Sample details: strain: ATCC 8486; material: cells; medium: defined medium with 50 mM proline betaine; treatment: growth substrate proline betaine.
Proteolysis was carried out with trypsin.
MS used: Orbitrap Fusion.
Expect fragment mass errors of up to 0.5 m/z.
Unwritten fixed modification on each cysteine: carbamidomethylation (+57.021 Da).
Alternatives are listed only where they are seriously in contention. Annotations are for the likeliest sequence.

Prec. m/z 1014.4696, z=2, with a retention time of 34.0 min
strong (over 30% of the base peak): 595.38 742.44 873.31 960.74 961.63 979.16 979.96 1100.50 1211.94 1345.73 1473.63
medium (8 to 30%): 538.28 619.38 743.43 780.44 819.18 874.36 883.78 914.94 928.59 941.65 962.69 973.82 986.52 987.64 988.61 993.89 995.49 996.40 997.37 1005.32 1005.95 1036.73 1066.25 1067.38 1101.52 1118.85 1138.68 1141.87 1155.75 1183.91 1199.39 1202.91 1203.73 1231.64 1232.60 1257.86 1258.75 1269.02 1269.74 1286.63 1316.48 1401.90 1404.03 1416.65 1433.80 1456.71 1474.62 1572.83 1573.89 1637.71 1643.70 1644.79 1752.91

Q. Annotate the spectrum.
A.
595.38 → y5+
1345.73 → y11+
873.31 → y7+
742.44 → y6+
1473.63 → y12+
1100.50 → y9+
1572.83 → y13+
1474.62 → y12+ M+1
1752.91 → b17+
1433.80 → b14+
1416.65 → b14-NH3+
1138.68 → b12-NH3+
1286.63 → b13+
914.94 → y16++
1231.64 → y10+
1456.71 → y12-NH3+
1155.75 → b12+
1637.71 → b16+
1269.74 → b13-NH3+
780.44 → b9-NH3+
538.28 → y4+ or b7-NH3+
1101.52 → y9+ M+1
874.36 → y7+ M+1
743.43 → y6+ M+1
928.59 → b10+
986.52 → y8+
1232.60 → y10+ M+1
1573.89 → y13+ M+1

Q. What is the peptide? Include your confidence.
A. {"GAAGQAVQNMNLMFGFDEK": "99%"}

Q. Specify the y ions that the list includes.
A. y5, y6, y7, y8, y9, y10, y11, y12, y13 and y16.